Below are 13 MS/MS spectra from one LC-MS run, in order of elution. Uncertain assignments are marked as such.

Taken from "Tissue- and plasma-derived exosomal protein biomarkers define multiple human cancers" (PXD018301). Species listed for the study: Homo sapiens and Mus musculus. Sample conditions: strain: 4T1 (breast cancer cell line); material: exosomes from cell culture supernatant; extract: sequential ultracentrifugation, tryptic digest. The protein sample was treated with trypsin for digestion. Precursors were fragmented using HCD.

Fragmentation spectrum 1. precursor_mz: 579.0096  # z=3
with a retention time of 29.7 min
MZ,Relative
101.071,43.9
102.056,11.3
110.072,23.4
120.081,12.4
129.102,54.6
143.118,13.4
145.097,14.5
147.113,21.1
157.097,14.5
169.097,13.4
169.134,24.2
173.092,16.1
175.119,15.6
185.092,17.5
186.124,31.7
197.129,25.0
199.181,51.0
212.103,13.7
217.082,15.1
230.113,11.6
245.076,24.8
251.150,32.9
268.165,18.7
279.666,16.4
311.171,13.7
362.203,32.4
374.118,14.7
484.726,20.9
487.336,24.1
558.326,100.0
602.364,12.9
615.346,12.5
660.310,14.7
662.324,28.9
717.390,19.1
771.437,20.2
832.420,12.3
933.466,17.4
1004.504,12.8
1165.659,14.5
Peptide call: [Carbamidomethyl]-ATLVKPTPVNVPVSQK
Probability: 35%
Observed mass: 1734.007 Da
Fragment assignments: 101.071 is a1, 129.102 is y1-H2O, 147.113 is y1, 173.092 is y3-NH3++, 212.103 is b2-H2O, 230.113 is b2, 279.666 is y5++, 311.171 is PVN internal, 362.203 is y3, 558.326 is y5, 771.437 is y7, 1165.659 is y11

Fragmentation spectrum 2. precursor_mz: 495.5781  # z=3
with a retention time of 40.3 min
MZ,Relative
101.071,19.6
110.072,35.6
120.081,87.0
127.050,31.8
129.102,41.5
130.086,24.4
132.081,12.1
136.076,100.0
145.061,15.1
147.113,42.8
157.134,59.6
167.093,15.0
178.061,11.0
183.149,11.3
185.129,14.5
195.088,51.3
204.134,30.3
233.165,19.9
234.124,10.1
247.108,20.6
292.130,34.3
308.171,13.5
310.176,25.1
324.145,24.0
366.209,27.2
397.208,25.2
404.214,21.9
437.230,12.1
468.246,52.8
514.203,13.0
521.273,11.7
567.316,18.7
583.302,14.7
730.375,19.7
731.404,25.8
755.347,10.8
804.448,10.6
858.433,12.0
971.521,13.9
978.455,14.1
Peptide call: [Carbamidomethyl]-DFGHIQYVASYK
Probability: 35%
Next best: DFGH[Carbamidomethyl]IQYVASYK, 25%; D[Carbamidomethyl]FGHIQYVASYK, 10%
Positional isomers that this scan does not fully resolve.
Observed mass: 1483.712 Da
Fragment assignments, taking the likeliest candidate: 101.071 is imm. Q, 110.072 is imm. H, 120.081 is imm. F, 129.102 is y1-H2O, 130.086 is y1-NH3, 136.076 is imm. Y, 145.061 is a1, 147.113 is y1, 167.093 is GH-CO internal, 195.088 is GH internal, 292.130 is a2, 308.171 is GHI internal, 310.176 is y2, 397.208 is y3, 468.246 is y4, 514.203 is b4, 567.316 is y5, 583.302 is y10++, 730.375 is y6, 755.347 is b6, 858.433 is y7, 971.521 is y8

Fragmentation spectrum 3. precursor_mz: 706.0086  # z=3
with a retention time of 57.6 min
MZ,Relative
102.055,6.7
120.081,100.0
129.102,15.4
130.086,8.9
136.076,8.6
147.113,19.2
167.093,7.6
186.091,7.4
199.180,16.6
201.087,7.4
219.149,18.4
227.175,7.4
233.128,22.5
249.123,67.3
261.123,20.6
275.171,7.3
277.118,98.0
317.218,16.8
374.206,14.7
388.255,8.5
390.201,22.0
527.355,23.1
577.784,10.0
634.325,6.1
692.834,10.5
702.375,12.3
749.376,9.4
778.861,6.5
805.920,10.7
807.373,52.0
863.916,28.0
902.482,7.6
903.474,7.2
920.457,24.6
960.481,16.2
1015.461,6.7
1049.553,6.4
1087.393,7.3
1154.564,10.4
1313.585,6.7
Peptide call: FELLGC[Carbamidomethyl]ELH[Carbamidomethyl]GC[Carbamidomethyl]SEPLGLK
Probability: 40%
Observed mass: 2115.004 Da
Fragment assignments: 102.055 is imm. E, 120.081 is imm. F, 129.102 is y1-H2O, 130.086 is y1-NH3, 147.113 is y1, 199.180 is LL-CO internal, 227.175 is LL internal, 249.123 is a2, 277.118 is b2, 317.218 is y3, 390.201 is b3, 527.355 is y5, 577.784 is y10++, 634.325 is y11++, 778.861 is y13++, 807.373 is y14++, 863.916 is y15++, 920.457 is y16++, 960.481 is y9, 1154.564 is y10

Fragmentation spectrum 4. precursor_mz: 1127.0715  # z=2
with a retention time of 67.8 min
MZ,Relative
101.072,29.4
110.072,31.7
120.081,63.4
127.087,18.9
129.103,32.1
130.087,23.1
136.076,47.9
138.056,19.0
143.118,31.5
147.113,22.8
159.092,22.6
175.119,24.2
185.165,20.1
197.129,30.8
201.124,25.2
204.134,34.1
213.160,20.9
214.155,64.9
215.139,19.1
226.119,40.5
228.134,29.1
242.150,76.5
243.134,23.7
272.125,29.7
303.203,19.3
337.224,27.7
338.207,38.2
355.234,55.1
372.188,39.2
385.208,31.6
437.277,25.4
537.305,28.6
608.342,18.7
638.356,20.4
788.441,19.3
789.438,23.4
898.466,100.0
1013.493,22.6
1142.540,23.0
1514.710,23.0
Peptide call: unknown
Observed mass: 2252.128 Da

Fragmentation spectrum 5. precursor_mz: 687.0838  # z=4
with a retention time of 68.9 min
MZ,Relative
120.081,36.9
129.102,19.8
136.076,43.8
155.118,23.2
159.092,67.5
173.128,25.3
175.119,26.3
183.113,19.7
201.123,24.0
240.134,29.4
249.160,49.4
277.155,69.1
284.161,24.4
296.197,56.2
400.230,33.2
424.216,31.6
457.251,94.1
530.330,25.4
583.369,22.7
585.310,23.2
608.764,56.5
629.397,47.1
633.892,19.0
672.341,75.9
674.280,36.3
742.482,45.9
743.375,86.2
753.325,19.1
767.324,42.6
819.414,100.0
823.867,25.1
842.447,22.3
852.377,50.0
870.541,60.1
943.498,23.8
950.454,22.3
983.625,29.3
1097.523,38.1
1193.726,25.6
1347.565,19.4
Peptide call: SDPDHH[Carbamidomethyl]IIEDMWLGVTVASQGPAGR
Probability: 20%
Next best: SDPDH[Carbamidomethyl]HIIEDMWLGVTVASQGPAGR, 20%; SDPDHHIIE[Carbamidomethyl]DMWLGVTVASQGPAGR, 5%; SDPDHHIIED[Carbamidomethyl]MWLGVTVASQGPAGR, 5%
Positional isomers that this scan does not fully resolve.
Observed mass: 2744.306 Da
Fragment assignments, taking the likeliest candidate: 159.092 is imm. W, 173.128 is VT-CO internal, 175.119 is y1, 183.113 is VT-H2O internal, 201.123 is VT internal, 400.230 is y4, 457.251 is y5, 585.310 is y6, 608.764 is b10++, 672.341 is y7, 674.280 is b11++, 743.375 is y8, 767.324 is b12++, 823.867 is b13++, 842.447 is y9, 852.377 is b14++, 943.498 is y10, 1347.565 is b11

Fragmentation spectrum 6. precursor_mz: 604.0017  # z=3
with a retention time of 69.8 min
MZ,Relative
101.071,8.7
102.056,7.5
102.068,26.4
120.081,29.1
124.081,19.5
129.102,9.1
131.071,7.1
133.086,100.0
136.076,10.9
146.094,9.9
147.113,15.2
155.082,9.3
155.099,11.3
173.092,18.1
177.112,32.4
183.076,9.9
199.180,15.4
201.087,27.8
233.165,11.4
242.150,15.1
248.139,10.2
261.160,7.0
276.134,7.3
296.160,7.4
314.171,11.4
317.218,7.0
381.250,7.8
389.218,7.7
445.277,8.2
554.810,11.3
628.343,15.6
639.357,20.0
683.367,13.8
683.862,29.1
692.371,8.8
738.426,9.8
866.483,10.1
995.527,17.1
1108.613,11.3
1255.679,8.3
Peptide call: EALIQFLEQVH[Carbamidomethyl]QGIK
Probability: 90%
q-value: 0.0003
Observed mass: 1808.983 Da
Stretches of unproven order: E1-A2, G13-I14
Fragment assignments: 101.071 is imm. Q, 102.056 is a1, 120.081 is imm. F, 129.102 is y1-H2O, 147.113 is y1, 173.092 is a2, 183.076 is b2-H2O, 201.087 is b2, 233.165 is FL-CO internal, 242.150 is IQ internal, 248.139 is QF-CO internal, 261.160 is FL internal, 276.134 is QF internal, 296.160 is b3-H2O, 314.171 is b3, 317.218 is y3, 389.218 is IQF internal, 445.277 is y4, 554.810 is y9++, 628.343 is y10++, 639.357 is y5, 683.367 is b11++, 683.862 is y11-NH3++, 692.371 is y11++, 738.426 is y6, 866.483 is y7, 995.527 is y8, 1108.613 is y9, 1255.679 is y10

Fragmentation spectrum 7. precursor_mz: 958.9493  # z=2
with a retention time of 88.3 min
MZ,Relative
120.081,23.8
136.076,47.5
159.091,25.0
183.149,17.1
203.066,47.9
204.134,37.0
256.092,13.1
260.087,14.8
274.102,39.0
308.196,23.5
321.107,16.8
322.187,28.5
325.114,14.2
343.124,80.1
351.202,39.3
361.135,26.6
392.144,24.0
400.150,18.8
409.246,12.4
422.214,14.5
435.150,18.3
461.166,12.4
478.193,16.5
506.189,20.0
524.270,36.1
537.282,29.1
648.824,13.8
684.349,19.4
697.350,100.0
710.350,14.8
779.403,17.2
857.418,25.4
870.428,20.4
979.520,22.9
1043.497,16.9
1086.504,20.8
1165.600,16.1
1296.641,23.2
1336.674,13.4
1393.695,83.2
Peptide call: no reliable match
Observed mass: 1915.884 Da

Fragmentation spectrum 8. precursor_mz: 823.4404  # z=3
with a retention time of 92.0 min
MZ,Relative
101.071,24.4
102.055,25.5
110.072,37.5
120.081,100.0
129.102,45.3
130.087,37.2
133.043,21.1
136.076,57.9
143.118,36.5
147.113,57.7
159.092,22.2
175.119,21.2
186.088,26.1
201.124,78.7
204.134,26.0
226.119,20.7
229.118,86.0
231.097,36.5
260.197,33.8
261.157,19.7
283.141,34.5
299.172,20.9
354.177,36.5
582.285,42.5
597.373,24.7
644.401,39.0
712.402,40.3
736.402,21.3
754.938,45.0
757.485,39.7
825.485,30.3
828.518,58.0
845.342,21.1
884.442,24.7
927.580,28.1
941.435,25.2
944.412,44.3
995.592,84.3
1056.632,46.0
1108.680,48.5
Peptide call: VETELRGVC[Carbamidomethyl]DTVLGLLDSHLIK via the M+1 peak
Probability: 90%
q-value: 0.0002
Protein's organism: Mus musculus
Observed mass: 2467.299 Da (M+1 peak)
Stretches of unproven order: V1-E2, T3-V12, G14-L15, S18-L20
Fragment assignments: 102.055 is imm. E, 110.072 is imm. H, 129.102 is y1-H2O, 130.087 is y1-NH3, 133.043 is imm. C(cam), 147.113 is y1, 201.124 is a2, 229.118 is b2, 260.197 is y2, 597.373 is y5, 712.402 is y6, 825.485 is y7, 995.592 is y9, 1108.680 is y10

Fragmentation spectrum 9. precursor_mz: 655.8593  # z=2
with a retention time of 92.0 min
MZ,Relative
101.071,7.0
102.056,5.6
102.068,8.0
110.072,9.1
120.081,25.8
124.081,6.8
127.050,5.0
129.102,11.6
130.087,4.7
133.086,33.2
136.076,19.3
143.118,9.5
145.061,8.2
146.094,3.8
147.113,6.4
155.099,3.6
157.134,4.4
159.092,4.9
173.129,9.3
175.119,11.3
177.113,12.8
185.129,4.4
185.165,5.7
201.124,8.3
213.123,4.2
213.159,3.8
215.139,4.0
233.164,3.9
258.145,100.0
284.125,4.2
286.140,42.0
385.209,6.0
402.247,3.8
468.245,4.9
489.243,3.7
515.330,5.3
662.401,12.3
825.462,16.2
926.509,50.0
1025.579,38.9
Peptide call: [Carbamidomethyl]-DLVTYFLNLR
Probability: 40%
Next best: D[Carbamidomethyl]LVTYFLNLR, 30%
Positional isomers that this scan does not fully resolve.
Observed mass: 1309.704 Da
Fragment assignments, taking the likeliest candidate: 120.081 is imm. F, 136.076 is imm. Y, 145.061 is a1, 173.129 is VT-CO internal, 175.119 is y1, 185.165 is LV-CO internal, 201.124 is VT internal, 213.159 is LV internal, 258.145 is a2, 286.140 is b2, 385.209 is b3, 402.247 is y3, 468.245 is b4-H2O, 515.330 is y4, 662.401 is y5, 825.462 is y6, 926.509 is y7, 1025.579 is y8

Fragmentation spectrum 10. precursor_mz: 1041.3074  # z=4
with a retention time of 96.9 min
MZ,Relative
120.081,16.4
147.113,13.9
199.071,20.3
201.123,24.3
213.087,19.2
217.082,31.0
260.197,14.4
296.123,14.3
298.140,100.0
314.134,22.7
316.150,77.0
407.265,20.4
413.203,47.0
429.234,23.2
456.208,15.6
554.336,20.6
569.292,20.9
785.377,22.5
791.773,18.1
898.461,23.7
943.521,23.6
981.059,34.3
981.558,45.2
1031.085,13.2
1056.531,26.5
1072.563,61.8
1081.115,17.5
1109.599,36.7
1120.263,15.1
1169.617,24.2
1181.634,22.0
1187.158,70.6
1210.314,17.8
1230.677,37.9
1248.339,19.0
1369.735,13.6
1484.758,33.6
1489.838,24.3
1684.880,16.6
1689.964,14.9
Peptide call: no reliable match
Observed mass: 4161.200 Da

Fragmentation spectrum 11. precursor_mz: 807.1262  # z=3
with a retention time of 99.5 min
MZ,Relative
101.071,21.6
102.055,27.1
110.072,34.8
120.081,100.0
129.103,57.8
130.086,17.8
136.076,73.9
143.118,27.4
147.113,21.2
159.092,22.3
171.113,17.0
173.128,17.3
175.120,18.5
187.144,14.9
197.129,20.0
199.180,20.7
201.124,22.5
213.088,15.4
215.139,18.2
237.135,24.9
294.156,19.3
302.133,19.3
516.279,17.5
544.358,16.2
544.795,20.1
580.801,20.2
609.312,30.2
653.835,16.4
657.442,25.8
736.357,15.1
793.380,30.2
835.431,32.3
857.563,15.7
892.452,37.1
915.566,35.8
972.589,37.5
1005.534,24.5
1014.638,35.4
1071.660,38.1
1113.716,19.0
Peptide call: unassigned
Observed mass: 2418.357 Da

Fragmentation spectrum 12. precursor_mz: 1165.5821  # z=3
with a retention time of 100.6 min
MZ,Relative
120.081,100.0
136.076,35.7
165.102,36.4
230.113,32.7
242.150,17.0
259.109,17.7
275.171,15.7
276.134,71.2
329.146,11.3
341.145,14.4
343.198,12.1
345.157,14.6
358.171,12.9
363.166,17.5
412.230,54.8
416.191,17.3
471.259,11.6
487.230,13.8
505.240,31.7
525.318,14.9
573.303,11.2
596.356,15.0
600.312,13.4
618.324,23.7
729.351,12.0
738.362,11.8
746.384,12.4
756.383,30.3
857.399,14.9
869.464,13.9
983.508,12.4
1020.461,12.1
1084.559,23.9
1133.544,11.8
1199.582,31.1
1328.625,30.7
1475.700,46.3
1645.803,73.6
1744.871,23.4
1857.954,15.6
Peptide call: FQSAAIGALQEASEAYLVGLFEDTNLC[Carbamidomethyl]AIH[Carbamidomethyl]AK
Probability: 30%
Next best: FQSAAIGALQEASEAYLVGLFEDTNLC[Carbamidomethyl]AIHAK[Carbamidomethyl], 30%
Positional isomers that this scan does not fully resolve.
Observed mass: 3493.724 Da
Fragment assignments, taking the likeliest candidate: 120.081 is imm. F, 136.076 is imm. Y, 230.113 is SAA internal, 242.150 is LQ internal, 259.109 is b2-NH3, 276.134 is b2, 329.146 is QEA internal, 343.198 is SAAI internal, 345.157 is b3-H2O, 358.171 is QSAA internal, 363.166 is b3, 412.230 is y3, 416.191 is b4-H2O, 487.230 is b5-H2O, 505.240 is b5, 525.318 is y4, 596.356 is y5, 600.312 is b6-H2O, 618.324 is b6, 729.351 is b8-NH3, 746.384 is b8, 756.383 is y6, 869.464 is y7, 983.508 is y8, 1084.559 is y9, 1199.582 is y10, 1328.625 is y11, 1475.700 is y12, 1645.803 is y14, 1744.871 is y15, 1857.954 is y16

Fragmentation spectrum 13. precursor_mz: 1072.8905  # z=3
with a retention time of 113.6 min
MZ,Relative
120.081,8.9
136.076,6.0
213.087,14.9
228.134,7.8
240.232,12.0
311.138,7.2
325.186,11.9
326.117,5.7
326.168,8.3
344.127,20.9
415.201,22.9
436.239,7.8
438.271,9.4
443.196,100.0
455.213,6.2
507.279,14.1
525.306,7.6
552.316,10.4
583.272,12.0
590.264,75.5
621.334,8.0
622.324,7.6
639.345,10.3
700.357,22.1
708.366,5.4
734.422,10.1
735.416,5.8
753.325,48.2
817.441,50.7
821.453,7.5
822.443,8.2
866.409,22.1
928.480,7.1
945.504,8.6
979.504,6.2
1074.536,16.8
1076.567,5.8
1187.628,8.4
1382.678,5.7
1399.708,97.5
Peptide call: C[Pyro-carbamidomethyl]SLVFYILSPLNLNSIPDIEQPNVASTTK
Probability: 40%
Observed mass: 3215.650 Da
Fragment assignments: 120.081 is imm. F, 136.076 is imm. Y, 213.087 is PD internal, 228.134 is LN internal, 311.138 is FY internal, 325.186 is PLN internal, 326.117 is b3-H2O, 326.168 is IPD internal, 344.127 is b3, 415.201 is a4, 436.239 is y4, 438.271 is PLNL internal, 443.196 is b4, 455.213 is PDIE internal, 507.279 is y5, 552.316 is PLNLN internal, 583.272 is PDIEQ internal, 590.264 is b5, 639.345 is PLNLNS internal, 700.357 is y13++, 753.325 is b6, 817.441 is y8, 866.409 is b7, 928.480 is y9-NH3, 945.504 is y9, 979.504 is b8, 1074.536 is y10, 1187.628 is y11, 1382.678 is y13-NH3, 1399.708 is y13